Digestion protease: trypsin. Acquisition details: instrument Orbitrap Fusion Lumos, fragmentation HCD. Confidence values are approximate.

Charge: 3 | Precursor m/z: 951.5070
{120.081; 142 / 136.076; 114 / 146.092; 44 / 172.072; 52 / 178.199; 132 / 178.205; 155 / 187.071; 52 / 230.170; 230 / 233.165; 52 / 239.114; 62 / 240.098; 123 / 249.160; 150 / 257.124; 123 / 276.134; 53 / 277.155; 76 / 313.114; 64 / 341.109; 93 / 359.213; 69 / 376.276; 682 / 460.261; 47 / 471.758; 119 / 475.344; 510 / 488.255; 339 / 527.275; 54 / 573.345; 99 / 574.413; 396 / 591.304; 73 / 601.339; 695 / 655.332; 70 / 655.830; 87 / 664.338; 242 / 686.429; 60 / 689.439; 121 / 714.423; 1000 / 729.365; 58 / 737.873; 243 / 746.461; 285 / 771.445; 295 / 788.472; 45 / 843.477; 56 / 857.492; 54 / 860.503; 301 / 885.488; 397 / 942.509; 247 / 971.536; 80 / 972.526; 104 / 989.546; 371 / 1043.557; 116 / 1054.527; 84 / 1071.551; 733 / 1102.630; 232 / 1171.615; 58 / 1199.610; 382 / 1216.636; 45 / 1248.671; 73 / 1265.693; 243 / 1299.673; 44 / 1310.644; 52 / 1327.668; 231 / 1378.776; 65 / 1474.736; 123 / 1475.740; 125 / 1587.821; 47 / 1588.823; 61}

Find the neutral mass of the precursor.
A neutral mass of 2851.499 Da follows from (m/z − 1.00728) × 3.

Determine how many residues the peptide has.
Peptide length = 21 residues.

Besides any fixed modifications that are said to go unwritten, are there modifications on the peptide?
Modified: yes (a TMT 6/10/11-plex tag on the N-terminus and a TMT 6/10/11-plex tag on K21).

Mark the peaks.
y1+ +K[TMT6plex] = 376.276, y2+ +V = 475.344, y3+ +V = 574.413, y4+ +D = 689.439, y5+ +G = 746.461, y6+ +N = 860.503, y7+ +E = 989.546, y8+ +I = 1102.630, y9+ +Y = 1265.693, y10+ +I = 1378.776, b1+ +[TMT6plex]-E = 359.213, b2+ +E = 488.255, b3+ +I = 601.339, b4+ +I = 714.423, b5+ +G = 771.445, b6+ +N = 885.488, b7+ +G = 942.509, b8+ +E = 1071.551, b9+ +Q = 1199.610, b10+ +Q = 1327.668, b11+ +F = 1474.736, b12+ +I = 1587.821, y6-NH3+ = 843.477, y7-H2O+ = 971.536, y7-NH3+ = 972.526, y9-NH3+ = 1248.671, b8-NH3+ = 1054.527, b10-NH3+ = 1310.644, a2+ = 460.261, a3+ = 573.345, a4+ = 686.429, a6+ = 857.492, a8+ = 1043.557, a9+ = 1171.615, a10+ = 1299.673, int. GN = 172.072, int. GE = 187.071, int. IY-CO = 249.160, int. QQ = 257.124, int. QF = 276.134, int. IY = 277.155, imm. F = 120.081, imm. Y = 136.076, whole tag = 230.170, b11+ isotope = 1475.740, b12+ isotope = 1588.823

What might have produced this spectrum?
[TMT6plex]-EEIIGNGEQQFIYIENGDVVK[TMT6plex]
Reliability: 0.99
Lower-ranked matches: -

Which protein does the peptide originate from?
Endoribonuclease LACTB2 (Lactb2, Q99KR3), residues 111 to 131.

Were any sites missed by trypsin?
None.

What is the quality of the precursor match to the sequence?
Computed m/z 951.5076, giving -0.6 ppm error.

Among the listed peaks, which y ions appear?
y1, y2, y3, y4, y5, y6, y7, y8, y9 and y10.